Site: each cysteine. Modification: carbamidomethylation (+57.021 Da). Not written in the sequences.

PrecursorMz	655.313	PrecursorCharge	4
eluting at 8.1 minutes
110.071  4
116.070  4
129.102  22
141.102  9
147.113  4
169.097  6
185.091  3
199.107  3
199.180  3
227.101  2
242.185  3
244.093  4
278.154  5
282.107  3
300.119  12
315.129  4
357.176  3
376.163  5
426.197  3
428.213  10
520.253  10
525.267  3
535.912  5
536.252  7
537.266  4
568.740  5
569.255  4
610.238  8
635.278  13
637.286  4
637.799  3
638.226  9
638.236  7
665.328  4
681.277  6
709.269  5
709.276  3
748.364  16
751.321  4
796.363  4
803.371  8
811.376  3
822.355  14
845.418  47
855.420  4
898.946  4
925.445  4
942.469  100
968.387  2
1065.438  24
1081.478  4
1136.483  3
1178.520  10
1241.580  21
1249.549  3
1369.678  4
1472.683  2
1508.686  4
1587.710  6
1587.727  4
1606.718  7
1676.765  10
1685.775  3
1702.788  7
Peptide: APENCHLANEIKPSDPPLDNQMK 0.99
Mods: only the fixed ones; Formula: C110H176N32O38S2; Intensity explained: 71%; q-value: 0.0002
Peak identities:
ion	m/z
y(1)	147.113
y(2)	278.154
y(4)	520.253
y(5)	635.278
y(6)	748.364
y(7)	845.418
y(8)	942.469
y(11)	1241.580
y(12)	1369.678
y(16)^2	898.946
b(2)	169.097
b(6)	709.269
b(7)	822.355
b(10)	1136.483
b(10)^2	568.740
b(11)	1249.549
b(15)	1676.765
y(1)-H2O	129.102
y(8)-NH3	925.445
a(2)	141.102
a(6)	681.277
internal PS	185.091
internal PE-CO	199.107
internal PE	227.101
internal IK	242.185
internal EN	244.093
internal PSD-H2O	282.107
internal PSD	300.119
internal ANE	315.129
internal NEI	357.176
internal LANE	428.213
internal PPLDN	537.266
internal PENCH	638.236
internal PPLDNQ	665.328
internal PENCHL	751.321
immonium H	110.071

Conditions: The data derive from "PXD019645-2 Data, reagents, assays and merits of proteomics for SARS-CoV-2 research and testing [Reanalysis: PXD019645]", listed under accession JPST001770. Proteins were proteolysed with trypsin. Source instrument: Orbitrap Fusion Lumos.